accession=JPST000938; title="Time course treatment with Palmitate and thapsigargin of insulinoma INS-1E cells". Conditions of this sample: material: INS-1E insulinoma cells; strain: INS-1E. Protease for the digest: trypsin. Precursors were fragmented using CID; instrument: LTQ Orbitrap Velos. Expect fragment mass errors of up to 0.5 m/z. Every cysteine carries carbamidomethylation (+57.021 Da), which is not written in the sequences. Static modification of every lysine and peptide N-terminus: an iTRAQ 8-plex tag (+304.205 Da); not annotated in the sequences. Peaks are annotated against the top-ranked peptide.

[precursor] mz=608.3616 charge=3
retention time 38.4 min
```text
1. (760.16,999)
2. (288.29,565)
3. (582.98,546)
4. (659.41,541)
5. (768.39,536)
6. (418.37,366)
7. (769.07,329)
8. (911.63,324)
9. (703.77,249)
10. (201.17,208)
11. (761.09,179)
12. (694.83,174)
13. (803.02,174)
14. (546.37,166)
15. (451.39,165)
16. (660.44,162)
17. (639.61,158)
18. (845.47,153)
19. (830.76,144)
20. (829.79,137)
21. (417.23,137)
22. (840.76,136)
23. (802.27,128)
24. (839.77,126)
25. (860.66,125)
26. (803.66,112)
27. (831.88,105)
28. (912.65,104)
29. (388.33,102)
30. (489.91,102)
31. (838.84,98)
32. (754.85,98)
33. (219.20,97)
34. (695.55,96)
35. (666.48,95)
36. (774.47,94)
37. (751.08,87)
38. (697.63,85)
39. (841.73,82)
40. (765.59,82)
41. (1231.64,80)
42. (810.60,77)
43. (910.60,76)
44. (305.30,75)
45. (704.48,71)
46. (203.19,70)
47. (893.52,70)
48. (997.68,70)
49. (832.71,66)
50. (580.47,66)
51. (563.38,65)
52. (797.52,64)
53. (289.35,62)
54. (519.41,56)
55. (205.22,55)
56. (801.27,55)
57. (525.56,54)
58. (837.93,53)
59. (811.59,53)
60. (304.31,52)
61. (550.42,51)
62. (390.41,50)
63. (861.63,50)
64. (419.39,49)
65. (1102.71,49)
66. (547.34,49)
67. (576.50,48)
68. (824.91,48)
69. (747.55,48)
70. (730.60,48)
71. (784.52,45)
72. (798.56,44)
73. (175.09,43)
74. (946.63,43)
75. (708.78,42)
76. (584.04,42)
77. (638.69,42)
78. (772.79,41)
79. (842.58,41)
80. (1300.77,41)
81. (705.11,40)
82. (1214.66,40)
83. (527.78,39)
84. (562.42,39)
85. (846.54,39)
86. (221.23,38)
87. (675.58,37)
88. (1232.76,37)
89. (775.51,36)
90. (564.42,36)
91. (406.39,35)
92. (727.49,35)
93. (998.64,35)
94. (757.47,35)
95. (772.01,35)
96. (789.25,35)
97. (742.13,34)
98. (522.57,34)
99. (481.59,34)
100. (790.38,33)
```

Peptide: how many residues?
The peptide has 10 residues.

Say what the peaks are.
y1 +R: 175.09
y2 +I: 288.29
y3 +E: 417.23
y5 +IE: 659.41
y6 +D: 774.47
y7 +A: 845.47
b1 +L: 418.37
b3(2+) +QK: 489.91
b5(2+) +AD: 582.98
b8(2+) +IEE: 768.39
a1: 390.41
b2 or y4: 546.37
b6(2+) or y8(2+): 639.61
y9(2+) or b7(2+): 703.77
b1 iso1: 419.39
y5 iso1: 660.44
y6 iso1: 775.51
y7 iso1: 846.54

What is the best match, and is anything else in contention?
LQKADIEEIR, 0.99